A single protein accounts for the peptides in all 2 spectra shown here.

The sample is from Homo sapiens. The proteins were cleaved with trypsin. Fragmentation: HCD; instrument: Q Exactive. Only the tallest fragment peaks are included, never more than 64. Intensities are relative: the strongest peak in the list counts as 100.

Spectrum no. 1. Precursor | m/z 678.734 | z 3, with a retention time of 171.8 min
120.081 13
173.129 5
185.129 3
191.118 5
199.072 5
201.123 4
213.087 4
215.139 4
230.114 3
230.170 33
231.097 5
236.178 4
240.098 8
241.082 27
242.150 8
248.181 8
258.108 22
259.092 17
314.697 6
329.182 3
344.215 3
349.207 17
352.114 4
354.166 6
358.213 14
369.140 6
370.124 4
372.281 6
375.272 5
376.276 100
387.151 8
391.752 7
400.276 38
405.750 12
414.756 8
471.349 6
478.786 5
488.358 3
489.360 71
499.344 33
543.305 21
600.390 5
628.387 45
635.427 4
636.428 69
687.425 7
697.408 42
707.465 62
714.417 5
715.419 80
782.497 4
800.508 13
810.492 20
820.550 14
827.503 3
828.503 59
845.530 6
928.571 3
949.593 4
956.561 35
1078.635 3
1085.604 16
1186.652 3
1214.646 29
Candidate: [+229.1629]-K[+42.0106]VESLQEEIAFLK[+229.1629] (90%)
Fragment assignments:
| m/z | ion |
|---|---|
| 120.081 | imm F |
| 173.129 | int(SL-CO) |
| 185.129 | int(IA) |
| 201.123 | int(SL) |
| 230.114 | int(QE-CO) |
| 230.170 | cleaved tag |
| 231.097 | int(EE-CO) |
| 240.098 | int(QE-H2O) |
| 241.082 | int(EE-H2O) |
| 242.150 | int(LQ) |
| 258.108 | int(QE) |
| 259.092 | int(EE) |
| 314.697 | b3++ |
| 329.182 | int(SLQ) |
| 349.207 | b4-H2O++ |
| 358.213 | b4++ |
| 369.140 | int(QEE-H2O) |
| 372.281 | a1 |
| 376.276 | y1 |
| 387.151 | int(QEE) |
| 400.276 | b1 |
| 405.750 | b5-H2O++ |
| 414.756 | b5++ |
| 471.349 | a2 |
| 478.786 | b6++ |
| 489.360 | y2 |
| 499.344 | b2 |
| 543.305 | b7++ |
| 600.390 | a3 |
| 628.387 | b3 |
| 636.428 | y3 |
| 687.425 | a4 |
| 697.408 | b4-H2O |
| 707.465 | y4 |
| 715.419 | b4 |
| 800.508 | a5 |
| 810.492 | b5-H2O |
| 820.550 | y5 |
| 828.503 | b5 |
| 928.571 | a6 |
| 949.593 | y6 |
| 956.561 | b6 |
| 1078.635 | y7 |
| 1085.604 | b7 |
| 1186.652 | a8 |
| 1214.646 | b8 |

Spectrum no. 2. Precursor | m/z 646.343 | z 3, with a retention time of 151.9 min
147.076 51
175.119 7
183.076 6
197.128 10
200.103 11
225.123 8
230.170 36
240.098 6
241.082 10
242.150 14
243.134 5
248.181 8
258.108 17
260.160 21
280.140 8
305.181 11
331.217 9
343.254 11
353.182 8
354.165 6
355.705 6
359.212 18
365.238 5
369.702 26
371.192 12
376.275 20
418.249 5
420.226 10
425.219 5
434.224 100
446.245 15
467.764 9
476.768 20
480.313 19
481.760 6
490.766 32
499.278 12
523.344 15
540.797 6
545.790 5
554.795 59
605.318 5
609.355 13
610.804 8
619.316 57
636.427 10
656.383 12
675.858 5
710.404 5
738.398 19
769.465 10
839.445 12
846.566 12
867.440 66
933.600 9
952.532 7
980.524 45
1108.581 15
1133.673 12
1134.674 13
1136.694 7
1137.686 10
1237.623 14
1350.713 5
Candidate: [+229.1629]-LHEEEIQELQAQIQ (99%)
Fragment assignments:
| m/z | ion |
|---|---|
| 147.076 | y1 |
| 200.103 | int(QA) |
| 230.170 | cleaved tag |
| 240.098 | int(QE-H2O) |
| 242.150 | y2-H2O |
| 243.134 | y2-NH3 |
| 258.108 | int(QE) |
| 260.160 | y2 |
| 305.181 | b3++ |
| 343.254 | b1 |
| 369.702 | b4++ |
| 371.192 | y3-NH3 |
| 425.219 | b5-H2O++ |
| 434.224 | b5++ |
| 480.313 | b2 |
| 481.760 | b6-H2O++ |
| 490.766 | b6++ |
| 545.790 | b7-H2O++ |
| 554.795 | b7++ |
| 609.355 | b3 |
| 610.804 | b8-NH3++ |
| 619.316 | b8++ |
| 675.858 | b9++ |
| 710.404 | a4 |
| 738.398 | b4 |
| 839.445 | a5 |
| 867.440 | b5 |
| 952.532 | a6 |
| 980.524 | b6 |
| 1108.581 | b7 |
| 1237.623 | b8 |
| 1350.713 | b9 |

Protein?
Vimentin (VIM, P08670).

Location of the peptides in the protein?
KVESLQEEIAFLK (223-235), LHEEEIQELQAQIQ (237-250).

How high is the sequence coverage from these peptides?
Coverage by residue: 27 of 466 (6%).